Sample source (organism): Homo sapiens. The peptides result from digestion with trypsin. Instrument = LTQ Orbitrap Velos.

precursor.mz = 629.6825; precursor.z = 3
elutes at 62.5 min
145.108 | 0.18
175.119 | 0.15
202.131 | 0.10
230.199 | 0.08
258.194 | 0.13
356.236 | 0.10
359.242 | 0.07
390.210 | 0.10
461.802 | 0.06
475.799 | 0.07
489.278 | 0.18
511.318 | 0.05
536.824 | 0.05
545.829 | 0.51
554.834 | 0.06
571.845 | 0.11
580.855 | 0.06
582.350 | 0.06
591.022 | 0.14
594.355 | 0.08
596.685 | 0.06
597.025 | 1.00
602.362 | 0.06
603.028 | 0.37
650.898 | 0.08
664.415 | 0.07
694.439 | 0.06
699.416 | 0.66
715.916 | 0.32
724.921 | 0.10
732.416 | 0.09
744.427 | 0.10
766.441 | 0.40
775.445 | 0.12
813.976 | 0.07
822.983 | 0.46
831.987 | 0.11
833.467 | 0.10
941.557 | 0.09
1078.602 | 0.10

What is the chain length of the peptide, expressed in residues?
Residues: 17.

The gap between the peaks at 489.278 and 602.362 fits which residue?
They sit 113.084 apart, and that matches leucine or isoleucine (L/I) (residue mass 113.084).

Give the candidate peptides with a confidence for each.
1. (+144.10)-LTPVRPAAAS(+79.97)PIVSGAR - 0.99

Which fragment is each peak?
145.108 cleaved tag, 175.119 y1, 230.199 a1, 258.194 b1, 356.236 b5++, 359.242 b2, 390.210 y4, 475.799 b8++, 489.278 y5, 511.318 b9++, 545.829 b10-H3PO4++, 594.355 b11-H3PO4++, 597.025 precursor-H3PO4+++, 602.362 y6, 650.898 b12-H3PO4++, 694.439 b5-NH3, 699.416 y7, 715.916 y15-H3PO4++, 766.441 y16-H3PO4++, 1078.602 y12-H3PO4

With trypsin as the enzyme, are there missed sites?
It has none.

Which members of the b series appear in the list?
b1, b2, b5, b8 and b9.

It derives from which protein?
Lysine-specific demethylase 2A (KDM2A, Q9Y2K7), residues 549 to 565.

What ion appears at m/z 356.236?
The ion observed at m/z 356.236 is b5++. It represents the first 5 residues (LTPVR), charge 2+.